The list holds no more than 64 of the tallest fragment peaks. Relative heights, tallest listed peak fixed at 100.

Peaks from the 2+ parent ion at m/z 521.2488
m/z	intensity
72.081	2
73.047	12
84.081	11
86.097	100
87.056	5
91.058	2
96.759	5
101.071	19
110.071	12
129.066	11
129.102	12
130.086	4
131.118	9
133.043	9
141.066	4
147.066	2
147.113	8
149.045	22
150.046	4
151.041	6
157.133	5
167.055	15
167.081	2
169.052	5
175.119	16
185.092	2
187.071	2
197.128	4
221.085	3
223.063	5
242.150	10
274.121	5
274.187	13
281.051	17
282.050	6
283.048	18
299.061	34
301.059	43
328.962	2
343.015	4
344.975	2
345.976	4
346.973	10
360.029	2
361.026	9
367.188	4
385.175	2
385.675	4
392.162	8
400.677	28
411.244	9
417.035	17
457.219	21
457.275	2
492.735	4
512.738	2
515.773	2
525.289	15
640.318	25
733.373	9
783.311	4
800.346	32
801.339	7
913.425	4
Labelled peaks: 175.119 is y1, 274.187 is y2, 411.244 is y3, 525.289 is y4, 640.318 is y5, 800.346 is y6, 400.677 is y6++, 913.425 is y7, 457.219 is y7++, 492.735 is y8++, 129.066 is b2, 242.150 is b3, 392.162 is y6-NH3++, 101.071 is a2, 512.738 is p-NH3++, 274.121 is internal LC(cam), 72.081 is imm V, 86.097 is imm L/I, 87.056 is imm N, 110.071 is imm H, 133.043 is imm C(cam)
Match: GALC(cam)DNHVR
How sure: very strong, 99%
Molecular formula: C41H68N16O14S
Share of listed intensity explained: 50%
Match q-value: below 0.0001
Protein: Rieske domain-containing protein (TRIADDRAFT_59728, B3S697)
Precursor neutral mass: 1040.483 Da
Stretches of unproven order: none

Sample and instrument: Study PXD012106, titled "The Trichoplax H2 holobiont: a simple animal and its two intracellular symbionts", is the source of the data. The sample was taken from Trichoplax sp. H2. Recorded for this sample: material: whole animals. The protease used was trypsin. Mass spectrometer Q Exactive, fragmentation HCD.